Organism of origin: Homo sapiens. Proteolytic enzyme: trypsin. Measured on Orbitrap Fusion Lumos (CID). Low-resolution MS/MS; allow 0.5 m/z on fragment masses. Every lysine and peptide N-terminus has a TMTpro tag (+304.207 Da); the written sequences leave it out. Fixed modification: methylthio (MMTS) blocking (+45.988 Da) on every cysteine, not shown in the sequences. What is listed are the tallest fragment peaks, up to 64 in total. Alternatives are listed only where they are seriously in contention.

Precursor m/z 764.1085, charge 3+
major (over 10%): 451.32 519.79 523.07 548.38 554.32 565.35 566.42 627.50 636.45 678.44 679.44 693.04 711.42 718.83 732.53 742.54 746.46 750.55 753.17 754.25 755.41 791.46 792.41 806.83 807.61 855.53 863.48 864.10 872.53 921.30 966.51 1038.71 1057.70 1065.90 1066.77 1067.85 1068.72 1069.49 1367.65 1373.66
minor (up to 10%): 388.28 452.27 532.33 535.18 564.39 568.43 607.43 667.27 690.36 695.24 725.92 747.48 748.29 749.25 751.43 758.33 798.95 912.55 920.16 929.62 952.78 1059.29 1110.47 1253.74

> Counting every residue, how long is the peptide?
The peptide has 11 residues.

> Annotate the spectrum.
451.32 y1 +K, 565.35 y2 +N, 678.44 y3 +I, 791.46 y4 +I, 929.62 y10²⁺, 554.32 b4²⁺, 693.04 b6²⁺ +CQ, 750.55 b7²⁺ +D, 806.83 b8²⁺ +I, 863.48 b9²⁺ +I, 548.38 y2-NH3, 758.33 precursor-H2O³⁺, 452.27 y1 isotope, 566.42 y2 isotope, 679.44 y3 isotope, 792.41 y4 isotope

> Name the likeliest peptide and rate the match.
QKLECQDIINK
ID confidence: 99%

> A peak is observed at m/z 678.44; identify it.
m/z 678.44 is y3: the last 3 residues (INK), charge 1+.

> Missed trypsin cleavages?
The count is 1, after K2.

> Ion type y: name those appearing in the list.
y1, y2, y3, y4 and y10.

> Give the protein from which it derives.
Shugoshin 2 (SGO2, Q562F6), residues 950 to 960.